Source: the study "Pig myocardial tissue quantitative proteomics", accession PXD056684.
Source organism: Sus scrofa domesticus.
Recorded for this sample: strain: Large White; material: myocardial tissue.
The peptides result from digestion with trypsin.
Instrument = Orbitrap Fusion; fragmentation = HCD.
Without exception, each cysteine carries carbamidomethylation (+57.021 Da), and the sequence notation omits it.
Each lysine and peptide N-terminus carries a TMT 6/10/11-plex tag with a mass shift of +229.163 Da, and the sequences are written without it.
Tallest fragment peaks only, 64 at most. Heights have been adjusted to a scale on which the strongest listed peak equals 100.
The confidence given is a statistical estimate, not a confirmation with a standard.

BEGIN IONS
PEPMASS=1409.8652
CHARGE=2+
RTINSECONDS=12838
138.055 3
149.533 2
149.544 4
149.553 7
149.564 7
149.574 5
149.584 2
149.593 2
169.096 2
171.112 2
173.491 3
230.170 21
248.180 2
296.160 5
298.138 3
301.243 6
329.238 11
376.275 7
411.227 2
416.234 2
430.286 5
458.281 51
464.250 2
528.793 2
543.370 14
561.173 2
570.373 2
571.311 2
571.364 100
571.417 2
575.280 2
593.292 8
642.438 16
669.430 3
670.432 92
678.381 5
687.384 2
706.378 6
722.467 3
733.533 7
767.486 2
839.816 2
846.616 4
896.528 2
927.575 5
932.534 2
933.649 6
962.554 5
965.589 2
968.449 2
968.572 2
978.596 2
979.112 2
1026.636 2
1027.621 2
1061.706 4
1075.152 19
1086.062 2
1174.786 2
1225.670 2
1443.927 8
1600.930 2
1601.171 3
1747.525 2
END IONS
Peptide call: VELVPPTPAEIPTAIQSLKK
Match confidence: very high, 99%
PTMs: only the fixed ones
Molecular formula: C122[13C]12H227N26[15N]3O35
Intensity explained: 79%
Bonds covered: 13 of 19
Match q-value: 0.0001
Neutral mass: 2817.716 Da
Stretches of unproven order: P6-T7, P8-I11, P12-A14
Peaks accounted for: 376.275 = y1, 733.533 = y2, 846.616 = y3, 933.649 = y4, 1061.706 = y5, 1174.786 = y6, 1443.927 = y9, 927.575 = y13++, 1075.152 = y16++, 329.238 = b1, 458.281 = b2, 571.364 = b3, 670.432 = b4, 767.486 = b5, 965.589 = b7, 301.243 = a1, 430.286 = a2, 543.370 = a3, 642.438 = a4, 169.096 = int. PA, 296.160 = int. PPT, 298.138 = int. PAE, 464.250 = int. PPTPA, 593.292 = int. PPTPAE, 230.170 = intact tag